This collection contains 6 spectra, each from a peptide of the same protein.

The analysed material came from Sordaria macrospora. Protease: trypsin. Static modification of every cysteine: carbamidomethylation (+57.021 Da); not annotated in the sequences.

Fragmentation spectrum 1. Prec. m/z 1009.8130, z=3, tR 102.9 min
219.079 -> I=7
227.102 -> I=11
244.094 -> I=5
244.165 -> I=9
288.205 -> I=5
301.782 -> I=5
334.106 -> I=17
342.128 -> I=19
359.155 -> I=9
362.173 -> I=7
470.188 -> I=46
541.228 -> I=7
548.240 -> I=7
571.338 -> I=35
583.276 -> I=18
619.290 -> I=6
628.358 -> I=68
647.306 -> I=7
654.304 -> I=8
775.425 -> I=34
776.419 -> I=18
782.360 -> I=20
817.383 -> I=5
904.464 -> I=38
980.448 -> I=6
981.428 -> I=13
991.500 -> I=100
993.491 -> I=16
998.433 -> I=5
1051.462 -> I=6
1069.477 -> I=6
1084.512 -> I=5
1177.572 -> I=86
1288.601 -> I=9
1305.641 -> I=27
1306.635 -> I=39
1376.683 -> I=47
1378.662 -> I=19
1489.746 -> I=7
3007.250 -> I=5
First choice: TIM[Oxidation]ADVTSYAPEDQLAQWSEFGPWLR - 0.99
Explained peaks:
288.205,y2
571.338,y4
628.358,y5
775.425,y6
904.464,y7
991.500,y8
1177.572,y9
1305.641,y10
1376.683,y11
1489.746,y12
362.173,b3
548.240,b5
647.306,b6
998.433,b9
1069.477,b10
1288.601,y10-NH3
817.383,b8-H2O
980.448,b9-H2O
1051.462,b10-H2O
219.079,internal-M[Oxidation]A
227.102,internal-PE
244.094,internal-DQ
334.106,internal-M[Oxidation]AD
342.128,internal-PED
470.188,internal-PEDQ
583.276,internal-PEDQL
654.304,internal-PEDQLA
1306.635,y10+i

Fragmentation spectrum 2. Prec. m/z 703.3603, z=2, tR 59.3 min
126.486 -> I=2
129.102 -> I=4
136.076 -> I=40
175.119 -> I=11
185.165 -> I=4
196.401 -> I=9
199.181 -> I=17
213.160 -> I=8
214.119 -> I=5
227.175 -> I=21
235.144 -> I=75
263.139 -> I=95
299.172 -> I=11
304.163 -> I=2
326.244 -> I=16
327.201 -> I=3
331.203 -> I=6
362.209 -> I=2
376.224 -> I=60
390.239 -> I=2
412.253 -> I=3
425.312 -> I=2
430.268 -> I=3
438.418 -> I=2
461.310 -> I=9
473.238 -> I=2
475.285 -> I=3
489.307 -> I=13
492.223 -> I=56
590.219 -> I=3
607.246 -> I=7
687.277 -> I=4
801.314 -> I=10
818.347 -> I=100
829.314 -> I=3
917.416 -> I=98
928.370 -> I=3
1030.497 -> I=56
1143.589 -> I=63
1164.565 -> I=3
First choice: YVLLVNPDGMER - 0.99
Explained peaks:
175.119,y1
304.163,y2
492.223,y4
607.246,y5
818.347,y7
917.416,y8
1030.497,y9
1143.589,y10
263.139,b2
376.224,b3
489.307,b4
590.219,y5-NH3
687.277,y6-NH3
801.314,y7-NH3
235.144,a2
461.310,a4
185.165,internal-VL-CO
199.181,internal-LL-CO
213.160,internal-VL
214.119,internal-VN
227.175,internal-LL
326.244,internal-VLL
327.201,internal-LVN
425.312,internal-VLLV
136.076,Imm-Y

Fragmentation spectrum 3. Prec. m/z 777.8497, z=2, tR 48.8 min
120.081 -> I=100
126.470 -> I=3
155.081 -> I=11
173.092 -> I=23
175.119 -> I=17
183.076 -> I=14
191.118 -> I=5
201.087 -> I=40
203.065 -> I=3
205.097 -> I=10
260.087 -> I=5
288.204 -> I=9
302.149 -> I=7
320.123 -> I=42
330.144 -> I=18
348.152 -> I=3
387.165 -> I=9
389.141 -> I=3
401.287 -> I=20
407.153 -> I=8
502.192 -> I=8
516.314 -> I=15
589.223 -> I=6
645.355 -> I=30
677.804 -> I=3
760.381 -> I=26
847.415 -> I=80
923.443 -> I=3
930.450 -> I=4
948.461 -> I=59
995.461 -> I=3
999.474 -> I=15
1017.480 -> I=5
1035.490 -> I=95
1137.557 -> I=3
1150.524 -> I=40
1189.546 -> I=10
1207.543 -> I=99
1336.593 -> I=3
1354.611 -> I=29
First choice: EAFGDSTSDEDLLR - 0.99
Explained peaks:
175.119,y1
288.204,y2
401.287,y3
516.314,y4
645.355,y5
760.381,y6
847.415,y7
948.461,y8
1035.490,y9
1150.524,y10
1207.543,y11
1354.611,y12
677.804,y12²⁺
201.087,b2
348.152,b3
930.450,y8-H2O
1017.480,y9-H2O
1336.593,y12-H2O
183.076,b2-H2O
330.144,b3-H2O
387.165,b4-H2O
502.192,b5-H2O
589.223,b6-H2O
173.092,a2
203.065,internal-DS
205.097,internal-FG
260.087,internal-GDS
320.123,internal-FGD
407.153,internal-FGDS
120.081,Imm-F

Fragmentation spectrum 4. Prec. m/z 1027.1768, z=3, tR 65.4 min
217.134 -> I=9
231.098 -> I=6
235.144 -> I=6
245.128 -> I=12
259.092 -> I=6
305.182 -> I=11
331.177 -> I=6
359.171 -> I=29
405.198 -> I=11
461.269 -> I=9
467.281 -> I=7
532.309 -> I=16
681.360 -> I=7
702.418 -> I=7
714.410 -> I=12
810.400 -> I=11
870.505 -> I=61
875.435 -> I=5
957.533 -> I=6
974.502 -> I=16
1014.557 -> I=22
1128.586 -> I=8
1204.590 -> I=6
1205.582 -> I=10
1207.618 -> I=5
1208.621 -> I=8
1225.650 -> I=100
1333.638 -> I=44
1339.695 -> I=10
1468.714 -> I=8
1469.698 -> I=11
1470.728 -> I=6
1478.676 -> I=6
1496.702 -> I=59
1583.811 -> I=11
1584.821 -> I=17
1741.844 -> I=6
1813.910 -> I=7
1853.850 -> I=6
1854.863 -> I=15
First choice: YVDNRLNVTEEYPFNPNGSPAGIAGVASK - 0.99
Explained peaks:
305.182,y3
461.269,y5
532.309,y6
702.418,y8
870.505,y10
957.533,y11
1014.557,y12
1128.586,y13
1225.650,y14
1339.695,y15
1583.811,y17
875.435,b7
974.502,b8
1204.590,b10
1333.638,b11
1496.702,b12
1854.863,b15
1208.621,y14-NH3
245.128,b2-H2O
1478.676,b12-H2O
235.144,a2
1468.714,a12
231.098,internal-TE
259.092,internal-EE
359.171,internal-PFN
1584.821,y17+i

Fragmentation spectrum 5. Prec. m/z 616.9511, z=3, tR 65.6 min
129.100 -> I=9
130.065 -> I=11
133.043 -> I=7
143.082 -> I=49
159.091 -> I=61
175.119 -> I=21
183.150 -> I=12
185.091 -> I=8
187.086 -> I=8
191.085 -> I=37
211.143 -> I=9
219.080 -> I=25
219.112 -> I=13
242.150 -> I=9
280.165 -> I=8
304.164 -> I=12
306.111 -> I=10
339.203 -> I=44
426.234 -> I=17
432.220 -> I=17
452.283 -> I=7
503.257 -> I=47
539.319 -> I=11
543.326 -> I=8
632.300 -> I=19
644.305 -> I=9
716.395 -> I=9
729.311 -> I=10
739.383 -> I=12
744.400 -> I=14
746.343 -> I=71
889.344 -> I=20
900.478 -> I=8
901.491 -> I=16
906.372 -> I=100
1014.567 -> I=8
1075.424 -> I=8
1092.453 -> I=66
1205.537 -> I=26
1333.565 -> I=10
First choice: SMSPLQIWCNEAQER - 0.99
Explained peaks:
175.119,y1
304.164,y2
432.220,y3
503.257,y4
632.300,y5
746.343,y6
906.372,y7
1092.453,y8
1205.537,y9
219.080,b2
306.111,b3
644.305,b6
729.311,y6-NH3
889.344,y7-NH3
1075.424,y8-NH3
739.383,b7-H2O
191.085,a2
183.150,internal-PL-CO
185.091,internal-SP
211.143,internal-PL
242.150,internal-LQ
339.203,internal-PLQ
426.234,internal-SPLQ
452.283,internal-PLQI
133.043,Imm-C(cam)
159.091,Imm-W

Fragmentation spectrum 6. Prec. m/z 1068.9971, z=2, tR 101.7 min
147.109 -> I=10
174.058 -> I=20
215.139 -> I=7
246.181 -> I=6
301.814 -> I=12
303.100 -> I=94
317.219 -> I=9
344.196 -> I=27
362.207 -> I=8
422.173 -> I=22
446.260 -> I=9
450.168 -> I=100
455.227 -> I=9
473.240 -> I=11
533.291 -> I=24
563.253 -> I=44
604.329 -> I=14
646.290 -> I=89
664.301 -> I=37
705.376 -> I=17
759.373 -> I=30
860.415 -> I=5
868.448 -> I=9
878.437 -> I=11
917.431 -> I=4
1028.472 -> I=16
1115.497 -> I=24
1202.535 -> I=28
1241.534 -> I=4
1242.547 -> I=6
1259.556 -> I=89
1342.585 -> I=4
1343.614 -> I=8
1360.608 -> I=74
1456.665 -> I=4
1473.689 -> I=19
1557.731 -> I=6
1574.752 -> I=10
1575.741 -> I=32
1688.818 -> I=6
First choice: [Acetyl]-MEFLTLTGSSCYTASEAVK - 0.99
Explained peaks:
246.181,y2
317.219,y3
446.260,y4
533.291,y5
604.329,y6
705.376,y7
868.448,y8
1028.472,y9
1115.497,y10
1202.535,y11
1259.556,y12
1360.608,y13
1473.689,y14
174.058,b1
303.100,b2
450.168,b3
563.253,b4
664.301,b5
878.437,b7
1342.585,y13-H2O
1456.665,y14-NH3
646.290,b5-H2O
759.373,b6-H2O
860.415,b7-H2O
422.173,a3
215.139,internal-LT
344.196,internal-FLT-H2O
362.207,internal-FLT

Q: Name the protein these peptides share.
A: Phosphoribosylformylglycinamidine synthase (SMACR_03769, A0A8S8ZIR4).

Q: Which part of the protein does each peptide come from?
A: MEFLTLTGSSCYTASEAVK (1-19), SMSPLQIWCNEAQER (545-559), YVLLVNPDGMER (560-571), EAFGDSTSDEDLLR (650-663), YVDNRLNVTEEYPFNPNGSPAGIAGVASK (1280-1308), TIMADVTSYAPEDQLAQWSEFGPWLR (1322-1347).

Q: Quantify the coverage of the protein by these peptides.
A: 115 of the 1357 residues, or 8%.